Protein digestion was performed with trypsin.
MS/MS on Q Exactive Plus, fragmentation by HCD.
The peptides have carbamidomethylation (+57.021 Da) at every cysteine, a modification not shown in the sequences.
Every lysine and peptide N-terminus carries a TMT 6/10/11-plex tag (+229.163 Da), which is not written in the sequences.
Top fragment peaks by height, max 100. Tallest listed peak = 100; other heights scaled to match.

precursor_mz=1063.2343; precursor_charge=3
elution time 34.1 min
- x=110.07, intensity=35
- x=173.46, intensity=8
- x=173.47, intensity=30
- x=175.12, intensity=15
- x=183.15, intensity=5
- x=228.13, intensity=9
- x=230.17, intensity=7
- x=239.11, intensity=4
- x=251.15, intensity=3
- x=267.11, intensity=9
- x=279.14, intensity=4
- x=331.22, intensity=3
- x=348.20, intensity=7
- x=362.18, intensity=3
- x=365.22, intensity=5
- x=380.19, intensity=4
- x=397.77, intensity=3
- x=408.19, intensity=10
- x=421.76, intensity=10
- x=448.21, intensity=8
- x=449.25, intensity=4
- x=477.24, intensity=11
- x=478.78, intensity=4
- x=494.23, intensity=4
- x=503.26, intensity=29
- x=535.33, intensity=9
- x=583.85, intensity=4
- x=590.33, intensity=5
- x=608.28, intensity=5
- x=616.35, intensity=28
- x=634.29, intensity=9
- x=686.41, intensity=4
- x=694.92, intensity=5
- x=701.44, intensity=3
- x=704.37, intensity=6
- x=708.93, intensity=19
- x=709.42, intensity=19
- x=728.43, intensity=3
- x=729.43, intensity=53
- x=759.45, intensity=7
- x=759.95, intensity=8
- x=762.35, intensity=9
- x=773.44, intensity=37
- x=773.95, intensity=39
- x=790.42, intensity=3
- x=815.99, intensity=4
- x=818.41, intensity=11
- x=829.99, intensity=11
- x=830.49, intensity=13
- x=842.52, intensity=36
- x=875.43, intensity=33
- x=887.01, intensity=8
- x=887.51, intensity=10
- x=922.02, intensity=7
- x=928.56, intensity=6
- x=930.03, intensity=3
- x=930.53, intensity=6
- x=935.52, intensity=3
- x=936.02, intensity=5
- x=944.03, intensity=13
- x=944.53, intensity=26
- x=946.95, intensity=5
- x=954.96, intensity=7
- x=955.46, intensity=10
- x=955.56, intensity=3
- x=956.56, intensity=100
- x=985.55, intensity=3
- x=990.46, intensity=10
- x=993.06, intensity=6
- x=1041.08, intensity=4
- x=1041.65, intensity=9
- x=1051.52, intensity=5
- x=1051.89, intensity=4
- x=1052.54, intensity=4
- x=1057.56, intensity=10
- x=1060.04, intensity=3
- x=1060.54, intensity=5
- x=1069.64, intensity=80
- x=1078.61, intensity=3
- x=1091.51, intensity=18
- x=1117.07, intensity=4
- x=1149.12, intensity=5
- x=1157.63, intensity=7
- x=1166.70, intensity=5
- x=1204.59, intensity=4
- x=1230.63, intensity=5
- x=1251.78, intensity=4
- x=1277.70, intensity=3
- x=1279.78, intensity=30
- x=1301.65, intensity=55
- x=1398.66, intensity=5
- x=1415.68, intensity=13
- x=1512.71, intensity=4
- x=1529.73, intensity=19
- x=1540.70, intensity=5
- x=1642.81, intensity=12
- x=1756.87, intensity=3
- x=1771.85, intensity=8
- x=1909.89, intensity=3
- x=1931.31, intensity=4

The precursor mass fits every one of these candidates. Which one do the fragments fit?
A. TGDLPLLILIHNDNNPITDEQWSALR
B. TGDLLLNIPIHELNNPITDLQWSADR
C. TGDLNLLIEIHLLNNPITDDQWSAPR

B

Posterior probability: 99%
Fragment assignments: 110.07 [immonium H]; 175.12 [y1]; 228.13 [LN internal]; 230.17 [intact tag]; 239.11 [HE-CO internal]; 251.15 [IH internal]; 267.11 [HE internal]; 331.22 [b1]; 348.20 [PIH internal]; 362.18 [IHE-H2O internal]; 380.19 [IHE internal]; 448.21 [y4]; 477.24 [PIHE internal]; 494.23 [HELN internal]; 503.26 [b3]; 590.33 [PIHEL internal]; 616.35 [b4]; 634.29 [y5]; 701.44 [a5]; 704.37 [PIHELN internal]; 708.93 [b11^2+]; 709.42 [b11^2+ iso1]; 729.43 [b5]; 762.35 [y6]; 773.44 [b12^2+]; 773.95 [b12^2+ iso1]; 829.99 [b13^2+]; 830.49 [b13^2+ iso1]; 842.52 [b6]; 875.43 [y7]; 887.01 [b14^2+]; 887.51 [b14^2+ iso1]; 928.56 [a7]; 935.52 [b15-NH3^2+]; 936.02 [b15-NH3^2+ iso1]; 944.03 [b15^2+]; 944.53 [b15^2+ iso1]; 954.96 [y16^2+]; 955.46 [y16^2+ iso1]; 956.56 [b7]; 990.46 [y8]; 1041.65 [a8]; 1051.52 [y18-NH3^2+]; 1057.56 [p-NH3^3+]; 1060.04 [y18^2+]; 1060.54 [y18^2+ iso1]; 1069.64 [b8]; 1091.51 [y9]; 1166.70 [b9]; 1204.59 [y10]; 1251.78 [a10]; 1277.70 [b21^2+]; 1279.78 [b10]; 1301.65 [y11]; 1398.66 [y12-NH3]; 1415.68 [y12]; 1512.71 [y13-NH3]; 1529.73 [y13]; 1642.81 [y14]; 1771.85 [y15]